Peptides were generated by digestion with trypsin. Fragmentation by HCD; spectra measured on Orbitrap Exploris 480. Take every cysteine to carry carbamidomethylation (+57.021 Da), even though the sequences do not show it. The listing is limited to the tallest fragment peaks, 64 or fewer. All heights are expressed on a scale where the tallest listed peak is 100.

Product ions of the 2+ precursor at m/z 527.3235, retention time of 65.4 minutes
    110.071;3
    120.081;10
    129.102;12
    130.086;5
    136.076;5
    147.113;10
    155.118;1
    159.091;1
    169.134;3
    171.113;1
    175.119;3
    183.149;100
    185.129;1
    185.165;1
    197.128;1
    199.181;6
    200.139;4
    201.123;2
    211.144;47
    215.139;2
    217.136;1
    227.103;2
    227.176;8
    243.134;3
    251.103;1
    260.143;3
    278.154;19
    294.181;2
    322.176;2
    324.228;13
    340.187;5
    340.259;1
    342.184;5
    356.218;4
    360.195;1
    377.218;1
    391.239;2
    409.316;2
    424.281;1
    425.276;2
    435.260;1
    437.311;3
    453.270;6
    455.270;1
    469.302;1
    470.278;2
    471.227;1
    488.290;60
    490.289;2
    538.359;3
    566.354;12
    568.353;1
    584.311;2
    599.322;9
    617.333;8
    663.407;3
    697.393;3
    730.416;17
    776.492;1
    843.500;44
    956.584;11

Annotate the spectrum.
183.149: a(2); 488.290: y(4); 211.144: b(2); 843.500: y(7); 278.154: y(2); 730.416: y(6); 324.228: b(3); 129.102: y(1)-H2O; 566.354: b(5); 956.584: y(8); 147.113: y(1); 599.322: y(5)-H2O; 617.333: y(5); 227.176: IL internal; 199.181: IL-CO internal; 453.270: LLEP internal; 342.184: PIM internal; 130.086: y(1)-NH3; 340.187: LEP internal; 356.218: LLE internal; 243.134: LE internal; 538.359: a(5); 437.311: b(4); 663.407: b(6); 260.143: y(2)-H2O; 391.239: y(3); 409.316: a(4); 227.103: EP internal; 470.278: y(8)-NH3++; 215.139: LE-CO internal; 322.176: LEP-H2O internal; 471.227: EPIM internal; 340.259: ILL internal; 469.302: ILLE internal; 776.492: b(7)

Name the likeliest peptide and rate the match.
PILLEPIMK (confident, 99%)

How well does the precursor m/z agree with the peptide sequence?
The calculated m/z equals 527.3225; accordingly, the error equals +2.0 ppm.

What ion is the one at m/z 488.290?
You are looking at y(4) at m/z 488.290, which corresponds to the last 4 residues (PIMK), charge 1+.

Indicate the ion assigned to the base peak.
The peak at m/z 183.149 is assigned to a(2), which represents the first 2 residues (PI), charge 1+, minus CO.

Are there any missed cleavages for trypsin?
None were missed.